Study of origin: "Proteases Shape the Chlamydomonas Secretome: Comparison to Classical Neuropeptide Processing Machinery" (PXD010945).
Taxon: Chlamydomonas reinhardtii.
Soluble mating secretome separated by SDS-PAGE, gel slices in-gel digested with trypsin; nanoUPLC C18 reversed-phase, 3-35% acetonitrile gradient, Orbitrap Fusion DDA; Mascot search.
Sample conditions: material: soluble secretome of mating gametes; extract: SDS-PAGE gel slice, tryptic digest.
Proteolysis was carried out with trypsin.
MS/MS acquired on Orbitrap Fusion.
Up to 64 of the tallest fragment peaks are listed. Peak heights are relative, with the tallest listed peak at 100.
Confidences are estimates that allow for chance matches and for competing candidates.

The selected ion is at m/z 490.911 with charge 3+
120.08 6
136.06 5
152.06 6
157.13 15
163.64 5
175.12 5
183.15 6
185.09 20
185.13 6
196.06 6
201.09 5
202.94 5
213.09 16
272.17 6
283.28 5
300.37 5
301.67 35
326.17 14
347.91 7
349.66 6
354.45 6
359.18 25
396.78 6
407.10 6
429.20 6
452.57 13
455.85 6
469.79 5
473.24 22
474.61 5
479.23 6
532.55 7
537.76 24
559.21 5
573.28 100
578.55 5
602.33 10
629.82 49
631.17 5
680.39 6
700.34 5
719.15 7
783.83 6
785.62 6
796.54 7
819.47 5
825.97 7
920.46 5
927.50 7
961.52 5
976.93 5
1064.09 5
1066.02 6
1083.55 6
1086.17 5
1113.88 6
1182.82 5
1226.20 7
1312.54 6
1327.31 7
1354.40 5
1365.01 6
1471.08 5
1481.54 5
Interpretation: DPLAEIDDGDRVR (very strong)
Elemental formula: C60H99N19O24
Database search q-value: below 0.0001
Marked peaks: 157.13 is int LA-28 | 175.12 is y1 | 185.09 is a2 | 185.13 is int LA | 201.09 is int AE | 213.09 is b2 | 301.67 is y5^2+ | 326.17 is b3 | 359.18 is y6^2+ | 429.20 is int AEID | 452.57 is y12^3+ | 473.24 is y8^2+ | 537.76 is y9^2+ | 573.28 is y10^2+ | 602.33 is y5 | 629.82 is y11^2+ | 700.34 is y6-17